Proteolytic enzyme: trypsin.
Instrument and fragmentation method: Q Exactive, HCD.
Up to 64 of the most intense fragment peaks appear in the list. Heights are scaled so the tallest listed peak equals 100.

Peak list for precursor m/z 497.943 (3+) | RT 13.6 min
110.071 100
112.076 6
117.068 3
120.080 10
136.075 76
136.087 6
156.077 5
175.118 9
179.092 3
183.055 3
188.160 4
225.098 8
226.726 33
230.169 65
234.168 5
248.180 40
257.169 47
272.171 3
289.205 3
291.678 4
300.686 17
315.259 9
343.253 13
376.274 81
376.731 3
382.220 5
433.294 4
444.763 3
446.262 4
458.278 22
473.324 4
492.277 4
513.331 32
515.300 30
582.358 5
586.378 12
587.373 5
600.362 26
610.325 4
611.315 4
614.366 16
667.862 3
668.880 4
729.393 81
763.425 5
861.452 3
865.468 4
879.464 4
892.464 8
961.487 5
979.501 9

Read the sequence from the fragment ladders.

Charge 3+ and m/z 497.943 put the neutral mass of the precursor at 1490.807 Da.

y ladder from the C-terminus, baseline water + proton = 19.018:
y1 376.274: +357.256 = K(+229.16)
y2 513.331: +137.057 = H
y3 600.362: +87.031 = S
y4 763.425: +163.063 = Y
From: last y ion; to: whole peptide (MH+); difference: 728.39 = residues left unassigned

The b ladder begins at 1.007 (a proton) and is read from the N-terminus:
b1 343.253: +342.246 = L/I with the terminal +229.16
b2 458.278: +115.025 = tentatively D
b3 515.300: +57.022 = G
b4 614.366: +99.066 = V
b5 729.393: +115.027 = D
b6 892.464: +163.071 = Y
From the end of the b ladder to the whole peptide (MH+, less water): 581.34 = residues left unassigned

So far the sequence reads (+229.16)-L[gap 115.025]GVDYSHK(+229.16), with masses in place of the unread parts. L = Leu or Ile.

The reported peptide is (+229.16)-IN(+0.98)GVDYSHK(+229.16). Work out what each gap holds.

The gap of 115.025 is N(+0.98), calculated 115.027.
The whole peptide comes to 1490.813 Da, against 1490.807 measured.

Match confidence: near certain, 99%
Peak assignments:
imm. H	110.071
imm. Y	136.075
int SH	225.098
whole tag	230.169
y2(2+)	257.169
y3-H2O(2+)	291.678
y3(2+)	300.686
a1	315.259
b1	343.253
y1	376.274
y4(2+)	382.220
b2	458.278
y2	513.331
b3	515.300
y3-H2O	582.358
a4	586.378
a4 isotope	587.373
y3	600.362
b4	614.366
b5	729.393
y4	763.425
b6	892.464
b7-H2O	961.487